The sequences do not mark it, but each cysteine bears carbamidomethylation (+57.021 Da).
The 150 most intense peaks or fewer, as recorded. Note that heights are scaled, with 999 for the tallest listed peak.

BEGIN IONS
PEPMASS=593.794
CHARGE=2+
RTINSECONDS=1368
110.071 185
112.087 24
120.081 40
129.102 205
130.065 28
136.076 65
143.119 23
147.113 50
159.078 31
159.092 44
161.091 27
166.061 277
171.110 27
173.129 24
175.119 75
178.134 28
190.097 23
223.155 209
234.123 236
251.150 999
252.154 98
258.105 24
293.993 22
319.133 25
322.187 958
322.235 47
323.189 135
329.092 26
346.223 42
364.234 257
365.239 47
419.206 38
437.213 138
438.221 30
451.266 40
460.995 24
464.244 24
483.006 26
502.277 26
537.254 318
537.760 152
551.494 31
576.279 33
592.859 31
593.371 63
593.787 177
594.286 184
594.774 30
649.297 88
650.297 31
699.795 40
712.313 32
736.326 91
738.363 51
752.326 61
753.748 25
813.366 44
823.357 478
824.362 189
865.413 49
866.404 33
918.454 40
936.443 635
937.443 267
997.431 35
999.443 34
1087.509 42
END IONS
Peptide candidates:
1) LHLSSPDN(deam)FR | 0.99
Modifications: deamidation on N8 | Share of listed intensity explained: 70% | Bonds covered: 8 of 9 | Protein: Unconventional myosin-VI (MYO6, Q9UM54) | Position in protein: 263-272 | Organism: Homo sapiens
Peaks accounted for:
110.071: imm. H
112.087: imm. R-NH3
120.081: imm. F
175.119: y1
223.155: a2
251.150: b2
252.154: b2 13C
322.187: y2
323.189: y2 13C
346.223: b3-H2O
364.234: b3
365.239: b3 13C
419.206: y3-H2O
437.213: y3
451.266: b4
537.254: y9(2+)
537.760: y9(2+) 13C
649.297: y5
650.297: y5 13C
736.326: y6
823.357: y7
824.362: y7 13C
865.413: b8
936.443: y8
937.443: y8 13C

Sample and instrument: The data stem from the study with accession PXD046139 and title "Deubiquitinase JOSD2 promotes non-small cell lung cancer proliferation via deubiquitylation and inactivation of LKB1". Source species: Homo sapiens. Proteolytic enzyme: trypsin. Recorded with HCD fragmentation (instrument: Q Exactive Plus).